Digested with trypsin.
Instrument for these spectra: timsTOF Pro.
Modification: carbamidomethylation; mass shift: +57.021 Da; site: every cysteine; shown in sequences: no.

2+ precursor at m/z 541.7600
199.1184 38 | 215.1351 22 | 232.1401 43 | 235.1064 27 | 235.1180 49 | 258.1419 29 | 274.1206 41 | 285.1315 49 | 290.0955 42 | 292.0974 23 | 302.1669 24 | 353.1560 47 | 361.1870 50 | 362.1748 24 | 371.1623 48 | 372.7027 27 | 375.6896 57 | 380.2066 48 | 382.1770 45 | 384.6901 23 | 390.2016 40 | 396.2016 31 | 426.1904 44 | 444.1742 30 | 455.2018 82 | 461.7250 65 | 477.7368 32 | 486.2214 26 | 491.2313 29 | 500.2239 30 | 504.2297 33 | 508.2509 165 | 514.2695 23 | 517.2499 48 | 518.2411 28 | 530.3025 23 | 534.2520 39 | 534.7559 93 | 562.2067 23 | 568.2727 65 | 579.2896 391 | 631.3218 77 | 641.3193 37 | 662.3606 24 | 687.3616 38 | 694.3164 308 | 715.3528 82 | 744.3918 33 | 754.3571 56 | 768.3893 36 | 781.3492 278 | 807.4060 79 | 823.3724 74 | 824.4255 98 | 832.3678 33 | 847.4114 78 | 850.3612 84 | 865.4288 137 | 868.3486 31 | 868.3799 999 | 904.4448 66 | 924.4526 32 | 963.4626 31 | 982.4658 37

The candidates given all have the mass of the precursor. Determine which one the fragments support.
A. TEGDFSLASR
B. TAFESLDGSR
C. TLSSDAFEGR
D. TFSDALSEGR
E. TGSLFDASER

C, i.e. TLSSDAFEGR. b and y ions with a match: 1 for A, 2 for B, 11 for C, 3 for D and 2 for E.

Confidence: 99%
Ion assignments: b2 = 215.14, y2 = 232.14, SSD internal = 290.10, b3 = 302.17, y3 = 361.19, y7-H2O++ = 382.18, b5-H2O = 486.22, y9++ = 491.23, b5 = 504.23, y4 = 508.25, y5 = 579.29, y6 = 694.32, y7 = 781.35, y8-H2O = 850.36, y8 = 868.38, y9-H2O = 963.46